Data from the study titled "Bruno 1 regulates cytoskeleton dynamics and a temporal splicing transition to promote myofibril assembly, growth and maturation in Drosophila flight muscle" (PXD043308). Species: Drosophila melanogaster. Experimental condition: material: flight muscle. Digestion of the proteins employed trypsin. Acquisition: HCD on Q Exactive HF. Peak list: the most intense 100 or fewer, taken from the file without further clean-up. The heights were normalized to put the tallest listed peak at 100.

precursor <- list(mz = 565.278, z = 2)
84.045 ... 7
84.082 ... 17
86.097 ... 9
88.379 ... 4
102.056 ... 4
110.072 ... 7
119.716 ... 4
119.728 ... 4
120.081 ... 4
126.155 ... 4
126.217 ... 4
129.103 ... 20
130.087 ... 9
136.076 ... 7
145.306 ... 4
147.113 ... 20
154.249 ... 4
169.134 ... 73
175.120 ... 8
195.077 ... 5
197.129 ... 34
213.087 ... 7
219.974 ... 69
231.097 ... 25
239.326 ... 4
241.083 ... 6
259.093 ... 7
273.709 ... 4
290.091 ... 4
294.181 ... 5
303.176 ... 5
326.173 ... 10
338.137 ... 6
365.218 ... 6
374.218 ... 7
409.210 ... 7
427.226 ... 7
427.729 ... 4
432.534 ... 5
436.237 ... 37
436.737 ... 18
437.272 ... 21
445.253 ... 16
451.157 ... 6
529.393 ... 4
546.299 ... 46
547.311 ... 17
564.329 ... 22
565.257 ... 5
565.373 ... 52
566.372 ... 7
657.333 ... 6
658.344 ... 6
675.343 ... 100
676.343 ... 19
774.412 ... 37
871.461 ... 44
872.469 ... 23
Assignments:
y1	175.120
y2	303.176
y3	374.218
y4	445.253
y5	546.299
y6	675.343
y7	774.412
y8	871.461
y8^2+	436.237
b2	259.093
y6-H2O	657.333
y8-H2O^2+	427.226
b2-H2O	241.083
b3-H2O	338.137
a1	102.056
a2	231.097
internal PV-CO	169.134
internal PV	197.129
internal EPV	326.173
immonium E-H2O	84.045
y8-H2O^2+ isotope	427.729
y8^2+ isotope	436.737
y6 isotope	676.343
y8 isotope	872.469
Sequences that fit: {"EEPVETAAQR": "99%"}
PTMs: none; Formula: C46H76N14O19; Theoretical neutral mass: 1128.5411 Da; Protein's organism: Drosophila melanogaster; Residues whose order the peaks leave open: none